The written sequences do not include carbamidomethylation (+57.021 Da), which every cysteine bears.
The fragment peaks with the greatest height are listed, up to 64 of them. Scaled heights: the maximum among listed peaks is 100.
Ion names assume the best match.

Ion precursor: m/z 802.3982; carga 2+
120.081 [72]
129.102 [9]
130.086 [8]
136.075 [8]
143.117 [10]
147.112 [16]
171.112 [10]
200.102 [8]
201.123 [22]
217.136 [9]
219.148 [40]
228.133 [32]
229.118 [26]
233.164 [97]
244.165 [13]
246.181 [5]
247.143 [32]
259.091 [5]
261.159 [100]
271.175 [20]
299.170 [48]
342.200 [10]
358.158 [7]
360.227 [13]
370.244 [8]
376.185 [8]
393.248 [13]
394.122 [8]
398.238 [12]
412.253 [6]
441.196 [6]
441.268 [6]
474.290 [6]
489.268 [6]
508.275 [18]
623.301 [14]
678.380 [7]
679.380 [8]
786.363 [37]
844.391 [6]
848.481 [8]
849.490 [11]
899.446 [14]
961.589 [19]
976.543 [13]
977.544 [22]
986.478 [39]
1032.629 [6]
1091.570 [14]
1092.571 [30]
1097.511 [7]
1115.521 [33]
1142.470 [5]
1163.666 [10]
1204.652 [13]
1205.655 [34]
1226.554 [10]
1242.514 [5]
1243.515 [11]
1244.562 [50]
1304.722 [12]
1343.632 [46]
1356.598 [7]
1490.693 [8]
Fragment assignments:
261.159,b2
233.164,a2
120.081,imm. F
1244.562,y10
1343.632,y11
219.148,internal FV-CO
986.478,y8
786.363,y6
1115.521,y9
247.143,internal FV
229.118,internal VE
201.123,internal SI
508.275,y4
147.112,y1
623.301,y5
899.446,y7
393.248,y3
360.227,b3
1226.554,y10-H2O
129.102,y1-H2O
130.086,y1-NH3
394.122,internal YDD
136.075,imm. Y
376.185,internal FVE
1490.693,y12
358.158,internal VEE
1097.511,y9-H2O
489.268,b4
259.091,internal EE
246.181,y2
What it could be:
1) IFVEESIYDDFVK (confidence 99%)
PTMs: none
Error: +0.1 ppm
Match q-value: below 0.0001
From protein: Retinal dehydrogenase 1-like (LOC116289168, A0A6P8HH62)
Position in protein: 296-308
Measured neutral mass: 1602.782 Da
Residues whose order the peaks leave open: none

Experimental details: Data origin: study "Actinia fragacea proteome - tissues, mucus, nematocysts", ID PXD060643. Sample species: Actinia fragacea. Conditions of this sample: material: nematocysts; extract: SDT buffer protein extract, trypsin digest. Enzyme used for proteolysis: trypsin. Data acquired on Q Exactive HF.